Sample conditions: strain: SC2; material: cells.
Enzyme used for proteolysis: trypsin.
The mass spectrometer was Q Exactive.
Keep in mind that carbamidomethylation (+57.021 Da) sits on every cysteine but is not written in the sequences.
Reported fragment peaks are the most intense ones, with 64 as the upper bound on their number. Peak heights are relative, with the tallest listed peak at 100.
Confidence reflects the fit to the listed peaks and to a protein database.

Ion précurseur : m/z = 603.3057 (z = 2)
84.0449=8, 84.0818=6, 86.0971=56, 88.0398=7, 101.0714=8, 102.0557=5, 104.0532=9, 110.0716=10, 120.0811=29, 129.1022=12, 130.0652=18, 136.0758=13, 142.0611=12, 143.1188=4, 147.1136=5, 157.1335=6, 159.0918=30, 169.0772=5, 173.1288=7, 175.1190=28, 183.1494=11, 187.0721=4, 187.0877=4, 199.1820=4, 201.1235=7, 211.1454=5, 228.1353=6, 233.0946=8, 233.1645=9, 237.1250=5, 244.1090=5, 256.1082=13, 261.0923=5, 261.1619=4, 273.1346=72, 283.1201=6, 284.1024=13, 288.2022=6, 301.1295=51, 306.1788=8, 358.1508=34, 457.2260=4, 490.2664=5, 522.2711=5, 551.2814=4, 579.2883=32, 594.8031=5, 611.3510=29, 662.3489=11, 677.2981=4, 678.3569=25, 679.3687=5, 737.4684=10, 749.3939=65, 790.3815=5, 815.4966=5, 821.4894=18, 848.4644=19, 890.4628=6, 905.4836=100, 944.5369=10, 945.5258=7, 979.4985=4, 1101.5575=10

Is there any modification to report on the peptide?
No modification to report.

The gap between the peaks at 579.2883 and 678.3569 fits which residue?
gap=99.0686; residue=valine (V); residue mass=99.0684

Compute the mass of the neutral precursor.
Evaluating 2 × (m/z − 1.00728) gives 1204.597 Da.

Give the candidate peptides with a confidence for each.
NWGVAVGAFER [99%]

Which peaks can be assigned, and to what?
175.1190 y1
522.2711 y4
579.2883 y5
678.3569 y6
749.3939 y7
848.4644 y8
905.4836 y9
301.1295 b2
358.1508 b3
283.1201 b2-H2O
284.1024 b2-NH3
273.1346 a2
228.1353 internal GVA
244.1090 internal WG
84.0449 imm E-H2O
102.0557 imm E
120.0811 imm F
159.0918 imm W

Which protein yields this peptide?
C-type cytochrome (F7D13_14950, A0ABX6ELD8, Methylocystis rosea), residues 185 to 195; number of other genes with the same peptide: 1.

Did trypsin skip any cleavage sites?
It has none.

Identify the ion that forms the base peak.
The identity of the m/z 905.4836 peak is y9: the last 9 residues (GVAVGAFER), charge 1+.